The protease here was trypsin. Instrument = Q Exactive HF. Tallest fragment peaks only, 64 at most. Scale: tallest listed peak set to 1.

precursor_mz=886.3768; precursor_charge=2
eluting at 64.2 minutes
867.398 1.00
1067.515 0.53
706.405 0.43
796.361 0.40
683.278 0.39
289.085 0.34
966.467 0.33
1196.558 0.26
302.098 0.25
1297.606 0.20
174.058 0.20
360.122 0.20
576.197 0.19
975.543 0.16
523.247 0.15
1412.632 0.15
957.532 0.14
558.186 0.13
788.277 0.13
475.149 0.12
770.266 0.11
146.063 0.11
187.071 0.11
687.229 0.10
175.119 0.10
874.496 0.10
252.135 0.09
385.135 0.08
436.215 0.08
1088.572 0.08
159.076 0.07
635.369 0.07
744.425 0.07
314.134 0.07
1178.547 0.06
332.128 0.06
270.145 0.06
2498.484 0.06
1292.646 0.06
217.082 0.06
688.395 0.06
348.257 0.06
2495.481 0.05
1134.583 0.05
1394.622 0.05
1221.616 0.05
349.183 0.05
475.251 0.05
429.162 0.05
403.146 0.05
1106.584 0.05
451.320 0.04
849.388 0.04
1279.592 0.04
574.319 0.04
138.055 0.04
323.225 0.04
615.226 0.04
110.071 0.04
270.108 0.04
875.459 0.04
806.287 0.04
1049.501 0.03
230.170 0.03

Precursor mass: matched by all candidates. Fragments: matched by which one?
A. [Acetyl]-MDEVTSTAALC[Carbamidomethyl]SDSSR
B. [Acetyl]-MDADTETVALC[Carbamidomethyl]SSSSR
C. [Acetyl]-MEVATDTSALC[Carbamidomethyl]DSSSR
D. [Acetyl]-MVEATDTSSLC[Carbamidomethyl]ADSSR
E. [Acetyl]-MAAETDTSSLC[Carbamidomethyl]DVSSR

Candidate B. Ion types: b and y; matched: 4 for A, 18 for B, 4 for C, 3 for D and 3 for E.

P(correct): 0.99
Fragment ions:
  146.063 a1
  159.076 int. DA-CO
  174.058 b1
  175.119 y1
  187.071 int. DA
  217.082 int. DT
  289.085 b2
  302.098 int. DAD
  332.128 a3
  349.183 y3
  360.122 b3
  403.146 int. DADT
  436.215 y4
  475.149 b4
  523.247 y5
  558.186 b5-H2O
  576.197 b5
  683.278 y6
  687.229 b6-H2O
  788.277 b7-H2O
  796.361 y7
  806.287 b7
  849.388 y8-H2O
  867.398 y8
  966.467 y9
  1049.501 y10-H2O
  1067.515 y10
  1178.547 y11-H2O
  1196.558 y11
  1279.592 y12-H2O
  1297.606 y12
  1394.622 y13-H2O
  1412.632 y13